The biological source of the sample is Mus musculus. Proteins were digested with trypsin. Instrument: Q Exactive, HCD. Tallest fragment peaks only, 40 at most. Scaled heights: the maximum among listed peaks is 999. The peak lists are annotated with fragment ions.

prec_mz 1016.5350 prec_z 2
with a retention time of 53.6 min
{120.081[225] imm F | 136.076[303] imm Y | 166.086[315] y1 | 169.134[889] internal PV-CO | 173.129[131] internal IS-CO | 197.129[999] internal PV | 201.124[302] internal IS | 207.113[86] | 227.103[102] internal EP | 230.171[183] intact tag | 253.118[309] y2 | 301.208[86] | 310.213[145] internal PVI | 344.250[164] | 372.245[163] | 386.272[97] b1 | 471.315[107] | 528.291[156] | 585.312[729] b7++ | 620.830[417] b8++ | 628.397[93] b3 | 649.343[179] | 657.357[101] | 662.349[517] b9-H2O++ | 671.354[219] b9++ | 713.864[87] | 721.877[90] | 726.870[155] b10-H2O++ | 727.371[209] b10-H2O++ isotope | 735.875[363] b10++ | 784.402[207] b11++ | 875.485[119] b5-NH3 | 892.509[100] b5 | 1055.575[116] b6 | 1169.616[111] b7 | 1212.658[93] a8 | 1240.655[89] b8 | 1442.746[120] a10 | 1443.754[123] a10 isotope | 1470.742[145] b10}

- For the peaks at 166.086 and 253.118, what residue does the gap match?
  The separation is 87.032, consistent with serine (S) at residue mass 87.032.

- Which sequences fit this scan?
  (+229.16)-RLETYYNATEPVISF 99%

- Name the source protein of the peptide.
  Adenylate kinase isoenzyme 1 (Ak1, Q9R0Y5), residues 149 to 163.